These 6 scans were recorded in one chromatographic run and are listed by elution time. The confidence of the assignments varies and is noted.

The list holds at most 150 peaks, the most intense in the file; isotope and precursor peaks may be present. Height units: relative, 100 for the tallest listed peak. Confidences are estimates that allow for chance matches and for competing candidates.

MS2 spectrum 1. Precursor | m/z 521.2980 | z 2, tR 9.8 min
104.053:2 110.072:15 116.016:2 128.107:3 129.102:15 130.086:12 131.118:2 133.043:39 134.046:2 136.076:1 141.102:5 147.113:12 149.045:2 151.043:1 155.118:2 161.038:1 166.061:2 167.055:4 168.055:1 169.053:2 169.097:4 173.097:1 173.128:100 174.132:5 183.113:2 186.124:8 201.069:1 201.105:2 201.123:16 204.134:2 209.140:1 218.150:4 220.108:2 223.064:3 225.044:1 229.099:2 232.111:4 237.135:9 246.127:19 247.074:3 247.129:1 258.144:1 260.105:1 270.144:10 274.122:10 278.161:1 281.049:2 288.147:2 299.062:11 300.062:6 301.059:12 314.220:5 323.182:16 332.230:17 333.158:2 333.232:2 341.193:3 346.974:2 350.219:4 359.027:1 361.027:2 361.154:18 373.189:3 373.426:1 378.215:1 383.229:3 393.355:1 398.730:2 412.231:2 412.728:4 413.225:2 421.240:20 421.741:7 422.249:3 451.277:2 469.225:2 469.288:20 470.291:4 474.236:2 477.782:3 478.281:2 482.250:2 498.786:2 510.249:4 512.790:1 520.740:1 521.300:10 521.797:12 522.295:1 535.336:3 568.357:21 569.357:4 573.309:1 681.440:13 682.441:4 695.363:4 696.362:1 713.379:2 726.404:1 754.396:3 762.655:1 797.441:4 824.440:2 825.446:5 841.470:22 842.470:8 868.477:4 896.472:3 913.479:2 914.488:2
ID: SLC(+57.02)IVHK(+57.02)K
Confidence: 0.75
Annotated peaks:
| m/z | ion |
|---|---|
| 110.072 | Imm-H |
| 129.102 | y1-H2O |
| 130.086 | y1-NH3 |
| 133.043 | Imm-C(cam) |
| 134.046 | Imm-C(cam) isotope |
| 147.113 | y1 |
| 173.128 | a2 |
| 174.132 | a2 isotope |
| 183.113 | b2-H2O |
| 201.123 | b2 |
| 209.140 | int(VH-CO) |
| 237.135 | int(VH) |
| 246.127 | int(LC(+57.02)-CO) |
| 247.129 | int(LC(+57.02)-CO) isotope |
| 274.122 | int(LC(+57.02)) |
| 314.220 | y2-H2O |
| 323.182 | int(HK(+57.02)) |
| 332.230 | y2 |
| 333.158 | a3 |
| 333.232 | y2 isotope |
| 350.219 | int(IVH) |
| 361.154 | b3 |
| 373.189 | int(C(+57.02)IV) |
| 412.728 | y6-NH3++ |
| 421.240 | y6++ |
| 421.741 | y6++ isotope |
| 422.249 | int(VHK(+57.02)) |
| 451.277 | y3-H2O |
| 469.288 | y3 |
| 470.291 | y3 isotope |
| 474.236 | b4 |
| 477.782 | y7++ |
| 478.281 | y7++ isotope |
| 510.249 | int(C(+57.02)IVH) |
| 521.300 | precursor++ |
| 521.797 | precursor++ isotope |
| 522.295 | precursor++ 2nd isotope |
| 535.336 | int(IVHK(+57.02)) |
| 568.357 | y4 |
| 569.357 | y4 isotope |
| 573.309 | b5 |
| 681.440 | y5 |
| 682.441 | y5 isotope |
| 824.440 | y6-NH3 |
| 841.470 | y6 |
| 842.470 | y6 isotope |

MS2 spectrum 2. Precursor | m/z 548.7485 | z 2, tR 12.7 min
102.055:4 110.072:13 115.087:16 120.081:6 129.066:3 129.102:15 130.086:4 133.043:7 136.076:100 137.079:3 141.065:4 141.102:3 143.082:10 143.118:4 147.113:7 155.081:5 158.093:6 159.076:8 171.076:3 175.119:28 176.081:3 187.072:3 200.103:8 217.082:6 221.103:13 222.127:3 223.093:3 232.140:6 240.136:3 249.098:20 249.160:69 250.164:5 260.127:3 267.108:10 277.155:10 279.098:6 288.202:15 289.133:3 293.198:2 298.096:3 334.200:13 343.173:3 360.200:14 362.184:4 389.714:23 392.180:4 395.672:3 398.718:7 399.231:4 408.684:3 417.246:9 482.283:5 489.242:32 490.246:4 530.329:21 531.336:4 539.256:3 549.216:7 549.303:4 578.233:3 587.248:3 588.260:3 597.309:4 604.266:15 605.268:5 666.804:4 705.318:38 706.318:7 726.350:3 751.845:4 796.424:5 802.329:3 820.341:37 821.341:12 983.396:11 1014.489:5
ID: LYDTN(+0.98)EQGR
Confidence: 0.99
Share of listed intensity explained: 56%
Cleavages seen: 8 of 8
Protein: Complement component C9 (c9, A0A1S3LT49)
Annotated peaks:
| m/z | ion |
|---|---|
| 102.055 | Imm-E |
| 136.076 | Imm-Y |
| 137.079 | Imm-Y isotope |
| 158.093 | y1-NH3 |
| 175.119 | y1 |
| 217.082 | int(DT) |
| 232.140 | y2 |
| 249.160 | a2 |
| 250.164 | a2 isotope |
| 277.155 | b2 |
| 279.098 | int(YD) |
| 343.173 | y3-NH3 |
| 360.200 | y3 |
| 392.180 | b3 |
| 489.242 | y4 |
| 490.246 | y4 isotope |
| 587.248 | y5-NH3 |
| 604.266 | y5 |
| 605.268 | y5 isotope |
| 705.318 | y6 |
| 706.318 | y6 isotope |
| 802.329 | y7-H2O |
| 820.341 | y7 |
| 821.341 | y7 isotope |
| 983.396 | y8 |

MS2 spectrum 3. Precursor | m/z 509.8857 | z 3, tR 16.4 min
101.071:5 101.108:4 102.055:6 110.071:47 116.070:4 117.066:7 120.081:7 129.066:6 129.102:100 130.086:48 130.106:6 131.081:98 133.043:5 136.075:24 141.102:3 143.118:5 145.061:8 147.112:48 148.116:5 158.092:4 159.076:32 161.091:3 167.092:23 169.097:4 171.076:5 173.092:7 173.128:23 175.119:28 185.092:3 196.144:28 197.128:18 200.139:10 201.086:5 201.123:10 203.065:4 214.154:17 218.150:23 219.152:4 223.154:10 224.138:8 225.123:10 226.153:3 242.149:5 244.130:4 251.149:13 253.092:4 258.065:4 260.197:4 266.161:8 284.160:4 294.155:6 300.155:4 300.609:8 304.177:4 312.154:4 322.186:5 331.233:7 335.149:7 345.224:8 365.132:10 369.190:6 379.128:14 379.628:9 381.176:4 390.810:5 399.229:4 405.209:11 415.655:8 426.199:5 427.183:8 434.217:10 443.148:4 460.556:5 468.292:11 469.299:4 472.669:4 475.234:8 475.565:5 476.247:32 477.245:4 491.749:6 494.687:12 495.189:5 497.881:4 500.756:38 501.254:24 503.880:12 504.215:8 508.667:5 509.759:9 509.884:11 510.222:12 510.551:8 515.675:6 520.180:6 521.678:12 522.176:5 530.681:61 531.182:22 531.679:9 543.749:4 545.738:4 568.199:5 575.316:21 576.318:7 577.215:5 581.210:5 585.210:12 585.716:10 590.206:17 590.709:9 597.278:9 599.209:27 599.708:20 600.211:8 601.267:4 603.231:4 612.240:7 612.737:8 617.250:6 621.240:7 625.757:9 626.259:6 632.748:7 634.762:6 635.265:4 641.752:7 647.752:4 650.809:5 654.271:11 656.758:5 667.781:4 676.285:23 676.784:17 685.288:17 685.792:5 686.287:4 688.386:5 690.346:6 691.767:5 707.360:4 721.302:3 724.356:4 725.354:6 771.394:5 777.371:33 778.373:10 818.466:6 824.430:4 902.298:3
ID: SATC(+57.02)GLETSDHIAK with a calcium ion in place of two protons (+37.947 Da); the site is not settled
Confidence: 0.90
Protein: Leucine-rich repeat-containing protein DDB_G0290503 isoform X1 (LOC106569441, A0ABM3CUI0)
Annotated peaks:
| m/z | ion |
|---|---|
| 101.108 | Imm-K |
| 110.071 | Imm-H |
| 129.102 | y1-H2O |
| 130.086 | y1-NH3 |
| 130.106 | y1-H2O isotope |
| 131.081 | a2 |
| 133.043 | Imm-C(cam) |
| 147.112 | y1 |
| 148.116 | y1 isotope |
| 159.076 | b2 |
| 200.139 | y2-H2O |
| 201.123 | y2-NH3 |
| 218.150 | y2 |
| 219.152 | y2 isotope |
| 322.186 | int(HIA) |
| 331.233 | y3 |
| 468.292 | y4 |
| 469.299 | y4 isotope |
| 503.880 | precursor-H2O+++ |
| 504.215 | precursor-H2O+++ isotope |
| 509.884 | precursor+++ |
| 510.222 | precursor+++ isotope |
| 545.738 | y10-H2O++ |
| 590.206 | b11-H2O++ |
| 590.709 | b11-H2O++ isotope |
| 599.209 | b11++ |
| 599.708 | b11++ isotope |
| 600.211 | b11++ 2nd isotope |
| 625.757 | y11-H2O++ |
| 626.259 | y11-H2O++ isotope |
| 634.762 | y11++ |
| 635.265 | y11++ isotope |
| 676.285 | y12-H2O++ |
| 676.784 | y12-H2O++ isotope |
| 685.288 | y12++ |
| 685.792 | y12++ isotope |
| 771.394 | y7 |

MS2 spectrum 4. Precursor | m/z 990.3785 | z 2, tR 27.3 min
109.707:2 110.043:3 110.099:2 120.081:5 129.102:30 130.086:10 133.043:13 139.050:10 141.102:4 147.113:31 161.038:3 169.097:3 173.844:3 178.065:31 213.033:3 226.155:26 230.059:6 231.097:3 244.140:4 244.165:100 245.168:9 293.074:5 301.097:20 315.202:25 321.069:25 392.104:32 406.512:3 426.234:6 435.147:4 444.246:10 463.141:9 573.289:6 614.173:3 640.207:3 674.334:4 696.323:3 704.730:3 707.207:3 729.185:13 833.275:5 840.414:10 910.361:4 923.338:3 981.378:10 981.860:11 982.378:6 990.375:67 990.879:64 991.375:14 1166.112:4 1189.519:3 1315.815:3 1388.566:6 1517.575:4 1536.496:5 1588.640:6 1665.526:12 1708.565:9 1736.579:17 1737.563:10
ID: C(+57.02)C(+57.02)AAEDQAAC(+57.02)FTEEAPK with a sodium ion in place of a proton (+21.982 Da) (unlocalised)
Confidence: 0.90
Annotated peaks:
| m/z | ion |
|---|---|
| 120.081 | Imm-F |
| 129.102 | y1-H2O |
| 130.086 | y1-NH3 |
| 133.043 | a1 |
| 141.102 | int(AP-CO) |
| 147.113 | y1 |
| 169.097 | int(AP) |
| 226.155 | y2-H2O |
| 231.097 | int(TE) |
| 244.165 | y2 |
| 245.168 | y2 isotope |
| 293.074 | a2 |
| 315.202 | y3 |
| 321.069 | b2 |
| 392.104 | b3 |
| 426.234 | y4-H2O |
| 435.147 | a4 |
| 444.246 | y4 |
| 463.141 | b4 |
| 573.289 | y5 |
| 614.173 | b5 |
| 674.334 | y6 |
| 729.185 | b6 |
| 910.361 | y16++ |
| 981.378 | precursor-H2O++ |
| 981.860 | precursor-NH3++ |
| 990.375 | precursor++ |
| 990.879 | precursor++ isotope |
| 991.375 | precursor++ 2nd isotope |
| 1536.496 | b13 |
| 1588.640 | y14 |
| 1736.579 | b15 |

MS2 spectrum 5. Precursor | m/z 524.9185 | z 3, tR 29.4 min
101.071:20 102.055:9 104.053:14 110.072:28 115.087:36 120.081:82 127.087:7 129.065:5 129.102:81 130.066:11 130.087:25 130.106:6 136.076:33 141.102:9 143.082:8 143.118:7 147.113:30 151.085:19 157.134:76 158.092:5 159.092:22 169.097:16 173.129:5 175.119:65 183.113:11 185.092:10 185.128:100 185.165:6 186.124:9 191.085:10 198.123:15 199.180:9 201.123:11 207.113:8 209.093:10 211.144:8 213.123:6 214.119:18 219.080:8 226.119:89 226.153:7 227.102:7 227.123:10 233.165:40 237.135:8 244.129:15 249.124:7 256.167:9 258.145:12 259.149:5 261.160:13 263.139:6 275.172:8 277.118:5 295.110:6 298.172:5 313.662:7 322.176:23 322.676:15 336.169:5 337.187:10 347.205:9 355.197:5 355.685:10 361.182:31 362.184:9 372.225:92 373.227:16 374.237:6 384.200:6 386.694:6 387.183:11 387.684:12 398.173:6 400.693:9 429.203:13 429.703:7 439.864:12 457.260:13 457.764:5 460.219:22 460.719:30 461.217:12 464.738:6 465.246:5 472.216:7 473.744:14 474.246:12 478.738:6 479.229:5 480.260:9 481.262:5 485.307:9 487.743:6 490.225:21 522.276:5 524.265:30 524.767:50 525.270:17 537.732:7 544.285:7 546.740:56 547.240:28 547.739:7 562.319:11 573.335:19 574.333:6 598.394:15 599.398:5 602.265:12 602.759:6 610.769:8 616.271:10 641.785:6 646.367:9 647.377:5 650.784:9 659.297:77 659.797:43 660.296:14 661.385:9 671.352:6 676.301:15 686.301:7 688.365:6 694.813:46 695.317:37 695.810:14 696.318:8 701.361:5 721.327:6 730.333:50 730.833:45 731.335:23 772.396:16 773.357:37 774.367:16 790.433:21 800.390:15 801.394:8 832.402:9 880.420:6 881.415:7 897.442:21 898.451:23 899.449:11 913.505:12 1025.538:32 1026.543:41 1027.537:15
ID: LAAPQPAEPWEGER with a sodium ion in place of a proton (+21.982 Da); the site is not settled
Confidence: 0.90
Annotated peaks:
| m/z | ion |
|---|---|
| 101.071 | Imm-Q |
| 102.055 | Imm-E |
| 157.134 | a2 |
| 158.092 | y1-NH3 |
| 159.092 | Imm-W |
| 175.119 | y1 |
| 185.128 | b2 |
| 256.167 | b3 |
| 361.182 | y3 |
| 362.184 | y3 isotope |
| 387.183 | y6++ |
| 439.864 | y11+++ |
| 472.216 | y4-H2O |
| 490.225 | y4 |
| 537.732 | y9-H2O++ |
| 546.740 | y9++ |
| 547.240 | y9++ isotope |
| 547.739 | y9++ 2nd isotope |
| 610.769 | y10++ |
| 650.784 | y11-NH3++ |
| 659.297 | y11++ |
| 659.797 | y11++ isotope |
| 660.296 | y11++ 2nd isotope |
| 676.301 | y5 |
| 686.301 | y12-NH3++ |
| 694.813 | y12++ |
| 695.317 | y12++ isotope |
| 721.327 | y13-H2O++ |
| 730.333 | y13++ |
| 730.833 | y13++ isotope |
| 731.335 | y13++ 2nd isotope |
| 772.396 | a8 |
| 773.357 | y6 |
| 774.367 | y6 isotope |
| 800.390 | b8 |
| 801.394 | b8 isotope |
| 880.420 | b9-NH3 |
| 897.442 | b9 |
| 898.451 | b9 isotope |
| 899.449 | b9 2nd isotope |

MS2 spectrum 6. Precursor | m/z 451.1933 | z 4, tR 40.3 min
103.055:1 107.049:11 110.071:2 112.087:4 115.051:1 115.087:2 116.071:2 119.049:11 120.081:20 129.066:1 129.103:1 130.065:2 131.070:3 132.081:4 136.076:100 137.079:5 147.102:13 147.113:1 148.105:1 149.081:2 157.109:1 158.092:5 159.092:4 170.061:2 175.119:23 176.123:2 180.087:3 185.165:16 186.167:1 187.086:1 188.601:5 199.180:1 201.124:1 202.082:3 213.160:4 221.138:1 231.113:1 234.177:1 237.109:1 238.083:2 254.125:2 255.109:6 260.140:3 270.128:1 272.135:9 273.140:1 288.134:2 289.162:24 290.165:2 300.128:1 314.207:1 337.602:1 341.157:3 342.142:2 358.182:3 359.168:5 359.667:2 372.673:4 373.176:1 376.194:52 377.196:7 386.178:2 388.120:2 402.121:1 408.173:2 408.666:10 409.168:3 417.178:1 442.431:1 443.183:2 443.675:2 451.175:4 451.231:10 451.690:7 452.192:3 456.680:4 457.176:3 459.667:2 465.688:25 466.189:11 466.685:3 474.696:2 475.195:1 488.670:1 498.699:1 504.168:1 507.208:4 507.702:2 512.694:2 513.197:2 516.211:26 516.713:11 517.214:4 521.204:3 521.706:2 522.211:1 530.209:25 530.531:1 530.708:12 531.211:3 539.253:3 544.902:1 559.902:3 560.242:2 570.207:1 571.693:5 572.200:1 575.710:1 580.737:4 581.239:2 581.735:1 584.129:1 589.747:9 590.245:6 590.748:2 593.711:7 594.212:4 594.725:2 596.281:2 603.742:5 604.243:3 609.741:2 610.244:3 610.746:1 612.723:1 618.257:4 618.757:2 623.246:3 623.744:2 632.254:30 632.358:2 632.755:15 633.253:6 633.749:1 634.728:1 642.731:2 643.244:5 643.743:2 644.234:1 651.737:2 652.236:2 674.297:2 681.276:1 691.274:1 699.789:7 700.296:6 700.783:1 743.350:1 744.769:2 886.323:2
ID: LVTWYDNEFGYSNR with a calcium ion in place of two protons (+37.947 Da); the site is not settled
Confidence: 0.90
Annotated peaks:
| m/z | ion |
|---|---|
| 112.087 | Imm-R-NH3 |
| 120.081 | Imm-F |
| 136.076 | Imm-Y |
| 137.079 | Imm-Y isotope |
| 157.109 | y1-H2O |
| 158.092 | y1-NH3 |
| 159.092 | Imm-W |
| 175.119 | y1 |
| 176.123 | y1 isotope |
| 180.087 | y3-NH3++ |
| 185.165 | a2 |
| 186.167 | a2 isotope |
| 188.601 | y3++ |
| 201.124 | int(VT) |
| 202.082 | int(SN) |
| 213.160 | b2 |
| 260.140 | int(TW-CO) |
| 270.128 | y4++ |
| 272.135 | y2-NH3 |
| 273.140 | y2-NH3 isotope |
| 288.134 | int(TW) |
| 289.162 | y2 |
| 290.165 | y2 isotope |
| 314.207 | b3 |
| 358.182 | y3-H2O |
| 359.168 | y3-NH3 |
| 376.194 | y3 |
| 377.196 | y3 isotope |
| 539.253 | y4 |
| 570.207 | y9++ |
| 596.281 | y5 |
| 642.731 | y10-H2O++ |
| 651.737 | y10++ |
| 652.236 | y10++ isotope |
| 743.350 | y6 |
| 744.769 | y11++ |

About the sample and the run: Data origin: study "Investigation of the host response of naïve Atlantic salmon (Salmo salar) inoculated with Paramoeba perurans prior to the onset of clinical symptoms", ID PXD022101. The material is from Salmo salar. Naive Atlantic salmon were challenged with the amoeba Paramoeba perurans, the cause of amoebic gill disease, and gill and serum were sampled from unchallenged controls and at 2, 3, 4, 7, 9, 11 and 14 days post-inoculation (four fish per timepoint). Label-free proteomics compared each timepoint with naive controls to characterise the early host immune response. This deposit holds serum runs only. Sample details: material: blood serum. Digestion: trypsin. Spectra were acquired by HCD fragmentation; the instrument was Q Exactive.